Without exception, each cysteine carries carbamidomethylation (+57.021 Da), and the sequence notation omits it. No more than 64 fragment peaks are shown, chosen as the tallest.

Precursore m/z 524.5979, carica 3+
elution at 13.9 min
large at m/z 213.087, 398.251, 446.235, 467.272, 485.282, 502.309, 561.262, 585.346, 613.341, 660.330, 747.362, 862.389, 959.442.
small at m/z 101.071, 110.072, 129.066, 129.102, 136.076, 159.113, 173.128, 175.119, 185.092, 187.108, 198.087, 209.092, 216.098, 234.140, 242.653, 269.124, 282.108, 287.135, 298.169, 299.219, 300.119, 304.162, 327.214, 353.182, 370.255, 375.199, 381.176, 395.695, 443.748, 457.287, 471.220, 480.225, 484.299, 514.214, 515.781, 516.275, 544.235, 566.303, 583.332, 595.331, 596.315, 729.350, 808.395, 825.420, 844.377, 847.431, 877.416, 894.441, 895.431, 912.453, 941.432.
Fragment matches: y1 +R 175.12 | y2 +E 304.16 | y3 +A 375.20 | y4 +A 446.24 | y5 +D 561.26 | y6 +V 660.33 | y7 +S 747.36 | y8 +D 862.39 | y9 +P 959.44 | y9++ 480.23 | b3 +RAV 327.21 | b4 +A 398.25 | b5 +S 485.28 | b6 +Q 613.34 | b8 +PD 825.42 | b9 +S 912.45 | y2-NH3 287.14 | y5-NH3 544.24 | y7-H2O 729.35 | y8-H2O 844.38 | y9-H2O 941.43 | y9-H2O++ 471.22 | b5-H2O 467.27 | b5-H2O++ 234.14 | b6-H2O 595.33 | b6-NH3 596.32 | b6-H2O++ 298.17 | b8-NH3 808.40 | b9-H2O 894.44 | b9-NH3 895.43 | a3 299.22 | a4 370.26 | a5 457.29 | a6 585.35 | internal-SV-CO 159.11 | internal-PD-CO 185.09 | internal-SV 187.11 | internal-SQ-H2O 198.09 | internal-PD 213.09 | internal-SQ 216.10 | internal-PDS-H2O 282.11 | internal-PDS 300.12 | internal-PDSVD 514.21 | imm Q 101.07
Best match: RAVASQPDSVDAAER
Posterior probability: 99%
Modifications: none
Calculated monoisotopic mass: 1570.7699 Da
Mass error: +1.2 ppm
Share of listed intensity explained: 87%
Bond coverage: 12 of 14
Source protein: 4'-phosphopantetheine phosphatase (PANK4, Q9NVE7)
Species: Homo sapiens
Order not shown by the fragments: R1-V3

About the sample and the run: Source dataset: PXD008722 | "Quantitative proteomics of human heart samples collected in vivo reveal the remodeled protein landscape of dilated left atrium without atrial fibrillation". Species of origin: Homo sapiens. The peptides result from digestion with trypsin. Peptides were fragmented with HCD and the spectra were recorded on Q Exactive.